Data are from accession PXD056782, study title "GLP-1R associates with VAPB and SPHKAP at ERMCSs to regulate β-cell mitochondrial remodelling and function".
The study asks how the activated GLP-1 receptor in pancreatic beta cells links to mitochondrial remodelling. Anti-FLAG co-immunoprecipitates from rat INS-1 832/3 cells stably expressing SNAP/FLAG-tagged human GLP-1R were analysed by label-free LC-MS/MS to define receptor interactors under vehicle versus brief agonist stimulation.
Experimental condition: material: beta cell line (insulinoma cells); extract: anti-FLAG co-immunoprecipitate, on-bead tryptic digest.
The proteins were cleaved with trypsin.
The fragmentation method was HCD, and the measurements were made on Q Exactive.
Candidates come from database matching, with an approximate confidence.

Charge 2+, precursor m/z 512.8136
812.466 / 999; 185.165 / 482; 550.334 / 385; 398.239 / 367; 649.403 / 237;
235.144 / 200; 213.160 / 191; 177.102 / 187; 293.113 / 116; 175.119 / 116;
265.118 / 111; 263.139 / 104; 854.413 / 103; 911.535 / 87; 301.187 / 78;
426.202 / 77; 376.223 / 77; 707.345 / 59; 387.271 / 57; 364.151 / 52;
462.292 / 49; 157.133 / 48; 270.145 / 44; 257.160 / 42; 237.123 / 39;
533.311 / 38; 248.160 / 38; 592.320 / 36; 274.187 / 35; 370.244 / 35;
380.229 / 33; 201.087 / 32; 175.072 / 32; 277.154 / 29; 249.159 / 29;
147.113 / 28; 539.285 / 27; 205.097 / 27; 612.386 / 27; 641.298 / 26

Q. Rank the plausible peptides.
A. LVYVYLVR (99%)

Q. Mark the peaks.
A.
- y1, 175.12
- y2, 274.19
- y3, 387.27
- y4, 550.33
- y5, 649.40
- y6, 812.47
- y7, 911.54
- b2, 213.16
- b3, 376.22
- y2-NH3, 257.16
- y3-NH3, 370.24
- y4-NH3, 533.31
- a2, 185.17
- VY-CO internal, 235.14
- YL-CO internal, 249.16
- VY internal, 263.14
- YL internal, 277.15
- YVY internal, 426.20
- YVYL internal, 539.29
Looks chimeric with: GFYEALFDGHPPGK/3 at m/z 512.25, with y1 147.11, b2 205.10, y3 301.19, y4 398.24, y6 592.32, y7 707.35, y8 854.41